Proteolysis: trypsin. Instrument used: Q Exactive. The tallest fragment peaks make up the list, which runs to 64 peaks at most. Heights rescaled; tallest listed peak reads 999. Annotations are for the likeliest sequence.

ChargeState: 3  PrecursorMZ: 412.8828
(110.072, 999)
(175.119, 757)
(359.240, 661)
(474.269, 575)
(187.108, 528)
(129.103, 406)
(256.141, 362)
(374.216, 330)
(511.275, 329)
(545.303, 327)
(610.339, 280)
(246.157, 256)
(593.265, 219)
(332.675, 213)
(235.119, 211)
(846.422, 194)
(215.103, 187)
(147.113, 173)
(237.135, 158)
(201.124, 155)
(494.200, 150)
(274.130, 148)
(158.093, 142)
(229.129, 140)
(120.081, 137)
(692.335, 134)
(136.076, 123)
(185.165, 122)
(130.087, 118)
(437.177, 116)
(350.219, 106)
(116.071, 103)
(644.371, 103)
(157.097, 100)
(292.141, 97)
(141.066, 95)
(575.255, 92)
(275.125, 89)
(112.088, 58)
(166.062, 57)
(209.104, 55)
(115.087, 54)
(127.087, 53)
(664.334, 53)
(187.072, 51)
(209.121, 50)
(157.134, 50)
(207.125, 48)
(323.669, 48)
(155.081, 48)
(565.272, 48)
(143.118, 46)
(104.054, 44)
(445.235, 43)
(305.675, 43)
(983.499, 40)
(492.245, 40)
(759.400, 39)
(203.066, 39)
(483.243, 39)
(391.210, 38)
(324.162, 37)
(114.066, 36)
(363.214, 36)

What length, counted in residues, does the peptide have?
Number of residues: 12.

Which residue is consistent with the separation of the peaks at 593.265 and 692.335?
gap=99.070; residue=valine (V); residue mass=99.068

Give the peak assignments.
175.119 y1 +R | 246.157 y2 +A | 359.240 y3 +L | 474.269 y4 +D | 545.303 y5 +A | 644.371 y6 +V | 759.400 y7 +D | 846.422 y8 +S | 983.499 y9 +H | 492.245 y9^2+ | 157.097 b2 +VG | 391.210 b4 +PH | 593.265 b6 +SD | 692.335 b7 +V | 158.093 y1-NH3 | 229.129 y2-NH3 | 483.243 y9-H2O^2+ | 575.255 b6-H2O | 129.103 a2 | 363.214 a4 | 565.272 a6 | 127.087 int(GP-CO) | 155.081 int(GP) | 187.072 int(AD) | 187.108 int(DV-CO) | 203.066 int(SD) | 207.125 int(PH-CO) | 215.103 int(DV) | 235.119 int(PH) | 292.141 int(GPH) | 437.177 int(PHSD) | 110.072 imm(H) | 112.088 imm(R-NH3)

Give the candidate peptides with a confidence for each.
VGPHSDVADLAR (99%)

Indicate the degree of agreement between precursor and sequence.
+0.6 ppm, based on a calculated m/z of 412.8826.

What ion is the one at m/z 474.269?
The ion at m/z 474.269 is y4, corresponding to the last 4 residues (DLAR), charge 1+.

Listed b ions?
b2, b4, b6 and b7.